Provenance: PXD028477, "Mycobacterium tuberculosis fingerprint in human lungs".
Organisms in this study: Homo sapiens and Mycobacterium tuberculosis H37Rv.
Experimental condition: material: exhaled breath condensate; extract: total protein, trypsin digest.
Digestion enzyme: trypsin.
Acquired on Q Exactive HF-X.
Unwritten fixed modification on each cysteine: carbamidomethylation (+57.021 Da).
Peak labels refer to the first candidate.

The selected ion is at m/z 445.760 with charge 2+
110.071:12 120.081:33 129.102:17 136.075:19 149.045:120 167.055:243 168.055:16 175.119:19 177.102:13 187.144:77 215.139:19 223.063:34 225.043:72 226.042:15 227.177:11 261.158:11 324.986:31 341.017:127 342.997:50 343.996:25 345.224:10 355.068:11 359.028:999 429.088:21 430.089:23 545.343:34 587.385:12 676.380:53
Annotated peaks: 175.12 = y1, 187.14 = a2, 215.14 = b2, 345.22 = y3, 545.34 = y5, 676.38 = y6
Plausible peptides: {"TLMSIIGR": 0.90}
Mods: none | Theoretical neutral mass: 889.5055 Da | Intensity explained: 10% | Cleavages seen: 4 of 7 | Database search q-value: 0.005 | Protein match: Molybdopterin synthase catalytic subunit 1 (moaE1, P9WJR3) | Species: Mycobacterium tuberculosis | Neutral mass: 889.505 Da